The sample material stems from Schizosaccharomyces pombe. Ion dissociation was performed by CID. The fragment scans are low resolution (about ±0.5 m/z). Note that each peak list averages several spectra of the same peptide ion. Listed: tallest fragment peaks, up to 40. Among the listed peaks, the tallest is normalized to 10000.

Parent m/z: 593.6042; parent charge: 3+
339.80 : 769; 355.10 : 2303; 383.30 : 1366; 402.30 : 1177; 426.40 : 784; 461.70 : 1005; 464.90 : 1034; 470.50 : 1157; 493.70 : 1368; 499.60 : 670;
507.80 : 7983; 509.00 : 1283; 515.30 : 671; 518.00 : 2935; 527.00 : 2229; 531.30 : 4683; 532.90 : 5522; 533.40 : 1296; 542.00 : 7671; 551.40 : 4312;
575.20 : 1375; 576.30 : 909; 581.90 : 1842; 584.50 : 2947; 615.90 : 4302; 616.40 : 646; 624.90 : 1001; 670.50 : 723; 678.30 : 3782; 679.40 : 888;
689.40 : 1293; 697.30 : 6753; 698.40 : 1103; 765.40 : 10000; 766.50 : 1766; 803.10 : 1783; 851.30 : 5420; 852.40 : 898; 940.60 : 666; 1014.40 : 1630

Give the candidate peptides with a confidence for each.
HVEDTDPGYSFENLR (0.99)

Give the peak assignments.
[(402.30, "y3+ +NLR"), (531.30, "y4+ +E"), (678.30, "y5+ +F"), (339.80, "y5++"), (765.40, "y6+ +S"), (383.30, "y6++"), (464.90, "y7++ +Y"), (493.70, "y8++ +G"), (542.00, "y9++ +P"), (697.30, "b6+"), (851.30, "b8+ +PG"), (426.40, "b8++"), (1014.40, "b9+ +Y"), (507.80, "b9++"), (551.40, "b10++ +S"), (624.90, "b11++ +F"), (689.40, "b12++ +E"), (803.10, "b14++ +NL"), (532.90, "y9-H2O++"), (615.90, "b11-H2O++"), (679.40, "y5+ iso1"), (698.40, "b6+ iso1"), (766.50, "y6+ iso1"), (852.40, "b8+ iso1")]

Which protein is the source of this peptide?
Cytochrome c oxidase subunit 13, mitochondrial (cox13, O74471), residues 89 to 103.

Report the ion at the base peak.
That's y6+ at m/z 765.40, in other words the last 6 residues (SFENLR), charge 1+.

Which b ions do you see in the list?
b6, b8, b9, b10, b11, b12 and b14.

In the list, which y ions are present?
y3, y4, y5, y6, y7, y8 and y9.